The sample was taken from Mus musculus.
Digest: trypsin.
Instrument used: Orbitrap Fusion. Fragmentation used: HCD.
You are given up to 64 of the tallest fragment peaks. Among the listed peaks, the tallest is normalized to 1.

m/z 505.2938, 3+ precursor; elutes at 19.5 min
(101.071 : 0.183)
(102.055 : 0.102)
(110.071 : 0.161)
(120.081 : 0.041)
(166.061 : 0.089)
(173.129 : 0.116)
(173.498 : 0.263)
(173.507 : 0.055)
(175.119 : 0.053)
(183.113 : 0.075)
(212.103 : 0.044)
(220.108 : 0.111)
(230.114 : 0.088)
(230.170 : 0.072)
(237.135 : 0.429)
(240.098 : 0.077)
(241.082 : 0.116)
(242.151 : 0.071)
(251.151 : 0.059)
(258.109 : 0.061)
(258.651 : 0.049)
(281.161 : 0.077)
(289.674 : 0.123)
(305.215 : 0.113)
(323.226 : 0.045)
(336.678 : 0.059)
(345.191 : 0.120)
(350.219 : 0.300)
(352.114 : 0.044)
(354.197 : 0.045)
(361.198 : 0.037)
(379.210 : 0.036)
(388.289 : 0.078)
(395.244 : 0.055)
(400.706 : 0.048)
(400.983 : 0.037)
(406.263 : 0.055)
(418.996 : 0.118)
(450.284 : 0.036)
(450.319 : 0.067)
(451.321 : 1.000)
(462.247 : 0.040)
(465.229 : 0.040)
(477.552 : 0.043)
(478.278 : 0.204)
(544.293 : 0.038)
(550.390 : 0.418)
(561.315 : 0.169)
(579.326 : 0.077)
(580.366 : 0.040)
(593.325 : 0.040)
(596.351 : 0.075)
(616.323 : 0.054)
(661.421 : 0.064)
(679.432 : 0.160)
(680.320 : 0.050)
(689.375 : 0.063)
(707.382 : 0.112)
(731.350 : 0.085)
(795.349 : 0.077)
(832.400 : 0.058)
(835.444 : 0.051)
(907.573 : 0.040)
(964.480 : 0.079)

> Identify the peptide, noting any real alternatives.
#1 VHLQTQQEVK[TMTpro]	0.99

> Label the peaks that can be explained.
101.071  Q immonium
102.055  E immonium
110.071  H immonium
212.103  internal QT-H2O
230.114  internal QT
237.135  b(2)
240.098  internal QE-H2O
242.151  internal LQ
251.151  internal HL
258.109  internal QE
281.161  b(5)-H2O^2
305.215  whole tag
345.191  b(6)-H2O^2
350.219  b(3)
354.197  b(6)^2
379.210  internal HLQ
395.244  y(4)-H2O^2
450.284  a(4)
451.321  y(1)
478.278  b(4)
550.390  y(2)
561.315  b(5)-H2O
579.326  b(5)
661.421  y(3)-H2O
679.432  y(3)
689.375  b(6)-H2O
707.382  b(6)
835.444  b(7)
964.480  b(8)

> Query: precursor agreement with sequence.
m/z calculated: 505.2934. Resulting error: +0.7 ppm.